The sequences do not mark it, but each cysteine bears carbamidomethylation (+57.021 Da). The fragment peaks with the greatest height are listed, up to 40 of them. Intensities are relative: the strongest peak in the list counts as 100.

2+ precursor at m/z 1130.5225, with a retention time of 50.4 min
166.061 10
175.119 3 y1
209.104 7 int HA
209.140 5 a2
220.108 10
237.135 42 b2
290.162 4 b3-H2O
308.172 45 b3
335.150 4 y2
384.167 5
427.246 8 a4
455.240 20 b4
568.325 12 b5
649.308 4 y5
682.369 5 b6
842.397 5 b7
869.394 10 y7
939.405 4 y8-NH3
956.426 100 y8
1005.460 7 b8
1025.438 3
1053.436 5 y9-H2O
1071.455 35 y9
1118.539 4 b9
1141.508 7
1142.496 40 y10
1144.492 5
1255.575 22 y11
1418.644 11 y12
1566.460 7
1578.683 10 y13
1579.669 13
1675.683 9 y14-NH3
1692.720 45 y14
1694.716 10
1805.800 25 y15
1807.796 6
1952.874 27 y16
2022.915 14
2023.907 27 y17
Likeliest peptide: VHAFINCYIAN(+0.98)SGYTNVCR (prob. 99%)
Calculated mass: 2259.0201 Da | Share of listed intensity explained: 86% | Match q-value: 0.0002 | Observed mass: 2259.030 Da | Order not fixed by the main ion series: V1-H2, G13-Y14, T15-V17

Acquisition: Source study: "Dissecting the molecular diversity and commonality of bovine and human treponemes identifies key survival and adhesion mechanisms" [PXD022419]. Recorded for this sample: organism: Treponema phagedenis; material: cell pellet. Proteins were cut into peptides with trypsin. The spectra were recorded on Q Exactive.